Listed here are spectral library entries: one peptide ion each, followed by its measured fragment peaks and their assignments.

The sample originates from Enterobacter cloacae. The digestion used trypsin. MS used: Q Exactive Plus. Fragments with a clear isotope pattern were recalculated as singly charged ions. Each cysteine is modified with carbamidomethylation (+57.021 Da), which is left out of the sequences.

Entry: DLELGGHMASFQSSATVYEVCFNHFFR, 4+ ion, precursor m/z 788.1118
[229.12,24%] = b2 / [252.11,4%] = internal NH / [276.13,3%] = internal FQ / [293.11,7%] = internal YE / [322.19,6%] = y2 / [329.15,5%]
[358.16,19%] = b3 / [392.18,4%] = internal VYE / [428.22,4%] / [454.19,4%] / [469.26,9%] = y3 / [563.77,8%] = y8^2
[567.27,3%] = b6-H2O / [606.32,10%] = y4 / [685.30,3%] / [720.36,11%] = y5 / [722.35,6%] = b7 / [744.40,9%]
[765.33,4%] / [783.35,4%] / [815.44,3%] / [816.36,3%] / [818.39,3%] / [853.38,6%] = b8
[867.43,20%] = y6 / [902.47,4%] / [912.40,3%] / [924.43,15%] = b9 / [929.42,7%] / [947.44,3%]
[989.50,8%] / [993.45,16%] = b10-H2O / [1011.45,17%] = b10 / [1027.46,55%] = y7 / [1058.47,5%] / [1060.54,6%]
[1089.53,5%] / [1109.49,3%] = y8-NH3 / [1113.51,4%] = y18^2 / [1126.52,39%] = y8 / [1140.51,13%] = b11-H2O / [1144.50,4%]
[1158.52,9%] = b11 / [1173.63,5%] / [1188.59,4%] / [1237.55,6%] = y9-H2O / [1255.57,46%] = y9 / [1286.58,8%] = b12
[1357.61,3%] / [1401.61,6%] = y10-NH3 / [1418.63,100%] = y10 / [1517.70,25%] = y11 / [1532.69,3%] / [1601.73,3%] = y12-NH3
[1618.75,23%] = y12 / [1689.79,12%] = y13 / [1776.82,13%] = y14 / [1845.84,3%] = y15-H2O / [1863.85,20%] = y15 / [1929.04,3%]
[1973.89,11%] = y16-H2O / [2297.06,4%] = y19 / [2791.27,4%] / [3109.61,5%]
Assignment confidence: 0.99